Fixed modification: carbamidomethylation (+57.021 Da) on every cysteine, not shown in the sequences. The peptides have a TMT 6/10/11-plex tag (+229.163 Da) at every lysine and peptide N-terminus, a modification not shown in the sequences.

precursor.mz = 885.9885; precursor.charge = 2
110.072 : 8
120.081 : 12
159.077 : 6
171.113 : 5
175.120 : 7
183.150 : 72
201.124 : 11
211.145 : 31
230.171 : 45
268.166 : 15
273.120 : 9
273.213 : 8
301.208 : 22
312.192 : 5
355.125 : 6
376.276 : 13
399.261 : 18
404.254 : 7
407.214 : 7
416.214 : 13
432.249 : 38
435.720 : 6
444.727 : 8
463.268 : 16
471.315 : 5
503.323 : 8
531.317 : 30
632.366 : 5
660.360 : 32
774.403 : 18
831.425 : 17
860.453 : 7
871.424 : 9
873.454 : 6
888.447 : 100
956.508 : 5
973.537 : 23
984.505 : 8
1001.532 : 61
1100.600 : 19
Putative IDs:
1. AMVENGGLVTGNPLGI	0.99
PTMs: only the fixed ones | Formula: C74[13C]4H132N19[15N]O24S | Calculated monoisotopic mass: 1769.9549 Da | Error: +4.3 ppm | Explained intensity: 84% | Bonds covered: 10 of 15 | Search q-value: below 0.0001 | Protein: Very long-chain specific acyl-CoA dehydrogenase, mitochondrial (Acadvl, P50544) | Stretches of unproven order: T10-N12, P13-I16
Annotated peaks: 399.261 y4, 301.208 b1 +A, 432.249 b2 +M, 531.317 b3 +V, 660.360 b4 +E, 774.403 b5 +N, 831.425 b6 +G, 888.447 b7 +G, 1001.532 b8 +L, 1100.600 b9 +V, 171.113 y2-H2O, 871.424 b7-NH3, 984.505 b8-NH3, 273.213 a1, 404.254 a2, 503.323 a3, 632.366 a4, 860.453 a7, 973.537 a8, 159.077 int(TG), 183.150 int(PL-CO), 201.124 int(VT), 211.145 int(PL), 268.166 int(PLG), 273.120 int(TGN), 230.171 intact tag

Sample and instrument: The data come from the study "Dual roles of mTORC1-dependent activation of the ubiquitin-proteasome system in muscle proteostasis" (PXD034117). Sample organism: Mus musculus. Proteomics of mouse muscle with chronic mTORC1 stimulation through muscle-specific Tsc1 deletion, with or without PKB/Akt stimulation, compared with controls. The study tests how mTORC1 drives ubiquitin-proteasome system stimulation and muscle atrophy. The sample: material: skeletal muscle. The peptides come from proteins digested with trypsin. Instrument = Q Exactive HF.